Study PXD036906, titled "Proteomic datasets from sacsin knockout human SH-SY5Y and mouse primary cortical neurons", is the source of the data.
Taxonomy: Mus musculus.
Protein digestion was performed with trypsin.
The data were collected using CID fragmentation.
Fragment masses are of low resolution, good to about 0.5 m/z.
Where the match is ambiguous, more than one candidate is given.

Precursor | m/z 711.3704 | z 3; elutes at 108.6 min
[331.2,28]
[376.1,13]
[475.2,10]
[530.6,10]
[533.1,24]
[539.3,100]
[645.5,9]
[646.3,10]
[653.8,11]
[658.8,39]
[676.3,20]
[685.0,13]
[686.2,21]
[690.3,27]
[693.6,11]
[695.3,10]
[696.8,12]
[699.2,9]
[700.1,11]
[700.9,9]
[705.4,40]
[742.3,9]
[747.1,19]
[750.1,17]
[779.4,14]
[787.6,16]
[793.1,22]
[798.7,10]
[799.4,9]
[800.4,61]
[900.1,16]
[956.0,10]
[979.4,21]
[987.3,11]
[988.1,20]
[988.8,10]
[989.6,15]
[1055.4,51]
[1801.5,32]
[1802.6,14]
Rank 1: [TMT6plex]-TSDIFFDNFIISGDRR, 90%
Modified residues: a TMT 6/10/11-plex tag on the N-terminus
Elemental formula: C93[13C]4H147N24[15N]O29
Calculated monoisotopic mass: 2131.0901 Da
Precursor error: -0.3 ppm
Matched intensity: 56%
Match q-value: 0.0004
Observed mass: 2131.089 Da
Order not fixed by the main ion series: T1-D3, F6-D7, N8-F9, I10-R15
Identified fragments: 539.3 [y9²⁺], 800.4 [y13²⁺], 533.1 [b3 +[TMT6plex]-TSD], 646.3 [b4 +I], 793.1 [b5 +F], 1055.4 [b7 +FD], 658.8 [b9²⁺ +NF], 979.4 [b15²⁺], 686.2 [y6-NH3], 799.4 [y7-NH3], 331.2 [y2 or b1], 1801.5 [y15 or b14], 705.4 [prec-H2O³⁺]